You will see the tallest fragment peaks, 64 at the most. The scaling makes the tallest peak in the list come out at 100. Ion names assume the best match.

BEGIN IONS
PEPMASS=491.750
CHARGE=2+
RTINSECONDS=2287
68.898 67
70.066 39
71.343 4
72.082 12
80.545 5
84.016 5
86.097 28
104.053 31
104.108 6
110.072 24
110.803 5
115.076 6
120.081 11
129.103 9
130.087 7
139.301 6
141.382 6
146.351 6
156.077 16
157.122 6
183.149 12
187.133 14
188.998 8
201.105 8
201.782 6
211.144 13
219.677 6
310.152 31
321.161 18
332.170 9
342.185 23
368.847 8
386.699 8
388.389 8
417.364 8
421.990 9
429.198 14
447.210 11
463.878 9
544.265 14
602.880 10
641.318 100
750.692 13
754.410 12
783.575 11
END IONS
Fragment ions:
mz,ion
156.077,y(1)
310.152,y(3)
447.210,y(4)
544.265,y(5)
641.318,y(6)
321.161,y(6)^2
754.410,y(7)
342.185,b(3)
429.198,y(4)-H2O
201.105,a(2)
183.149,PL-CO internal
211.144,PL internal
332.170,PPH internal
70.066,Imm-P
86.097,Imm-L/I
104.053,Imm-M
110.072,Imm-H
Putative IDs: {"MPLPPHPGH": 0.99}
Modifications: none
Molecular formula: C45H67N13O10S
Share of listed intensity explained: 59%
Cleavages seen: 6 of 8
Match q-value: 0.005
Measured neutral mass: 981.485 Da
Residues whose order the peaks leave open: M1-P2, P7-G8

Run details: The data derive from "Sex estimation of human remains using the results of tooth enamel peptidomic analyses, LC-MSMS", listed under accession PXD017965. Taxonomy: Homo sapiens. The sample: material: tooth enamel (archaeological remains). The samples were not digested with a protease. MS instrument: Q Exactive.